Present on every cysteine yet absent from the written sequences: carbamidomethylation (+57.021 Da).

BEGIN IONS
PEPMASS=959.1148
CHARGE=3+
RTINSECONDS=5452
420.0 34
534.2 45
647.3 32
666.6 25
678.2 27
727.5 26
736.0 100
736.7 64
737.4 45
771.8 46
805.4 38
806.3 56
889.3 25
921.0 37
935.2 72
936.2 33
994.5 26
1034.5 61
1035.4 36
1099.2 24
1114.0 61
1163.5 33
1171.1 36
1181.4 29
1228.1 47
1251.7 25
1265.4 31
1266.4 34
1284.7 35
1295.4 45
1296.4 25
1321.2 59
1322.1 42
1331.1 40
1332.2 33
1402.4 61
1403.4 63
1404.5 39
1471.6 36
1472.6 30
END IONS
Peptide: IMKPQDFEYIWQNFVEQEEGESK selected as M+1
Probability correct: 90%
Share of listed intensity explained: 43%; Bonds covered: 11 of 22
Interpreted peaks: y8+ 935.2, y9+ 1034.5, b21++ 1321.2, y7+ 806.3, b19++ 1228.1, y11+ 1295.4, y13++ 805.4, b14++ 921.0, y9+ M+1 1035.4, y4+ 420.0, y8+ M+1 936.2, b18++ 1163.5, b10+ 1265.4, y10+ 1181.4, y6+ 678.2, y20++ 1251.7, y11+ M+1 1296.4, b17++ 1099.2

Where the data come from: Protease used: trypsin. Method used for fragmentation: CID. The fragment scans are low resolution (about ±0.5 m/z).